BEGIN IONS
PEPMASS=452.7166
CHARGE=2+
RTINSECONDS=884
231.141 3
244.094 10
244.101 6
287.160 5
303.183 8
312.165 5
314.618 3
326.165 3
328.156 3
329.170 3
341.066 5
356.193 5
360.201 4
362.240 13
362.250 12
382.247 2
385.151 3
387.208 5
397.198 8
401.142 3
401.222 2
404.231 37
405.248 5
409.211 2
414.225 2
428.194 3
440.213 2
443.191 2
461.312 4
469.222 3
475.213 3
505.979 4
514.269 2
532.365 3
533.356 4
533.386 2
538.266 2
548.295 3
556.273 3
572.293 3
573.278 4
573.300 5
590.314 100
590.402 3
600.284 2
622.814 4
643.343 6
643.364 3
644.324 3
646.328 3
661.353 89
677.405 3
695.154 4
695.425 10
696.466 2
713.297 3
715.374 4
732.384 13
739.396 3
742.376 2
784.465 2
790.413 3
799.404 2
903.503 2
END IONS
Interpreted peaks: 303.183 y2 +QR; 404.231 y3 +T; 590.314 y4 +W; 661.353 y5 +A; 732.384 y6 +A; 244.094 b3 +DGA; 387.208 y3-NH3; 643.343 y5-H2O; 644.324 y5-NH3; 713.297 b7-NH3
Proposed peptide: DGAAWTQR, very strong, 99%
Modified residues: none
Molecular formula: C38H57N13O13
Intensity explained: 58%
Backbone bonds with an ion: 5 of 7
Source protein: Ubiquitin-fold modifier-conjugating enzyme 1 (At1g27530, Q9SXC8)
Position in protein: 26-33
Protein's organism: Arabidopsis thaliana
Measured neutral mass: 903.419 Da
Order not shown by the fragments: D1-G2, Q7-R8

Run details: Origin (species): Arabidopsis thaliana. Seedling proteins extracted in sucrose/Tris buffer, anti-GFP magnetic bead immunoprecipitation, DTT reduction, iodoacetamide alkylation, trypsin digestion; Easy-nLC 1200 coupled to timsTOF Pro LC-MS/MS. The sample: material: seedlings; time: 10 days; extract: anti-GFP immunoprecipitation. Peptides were produced with trypsin as the protease. Mass spectrometer: timsTOF Pro. Fragmentation method: CID.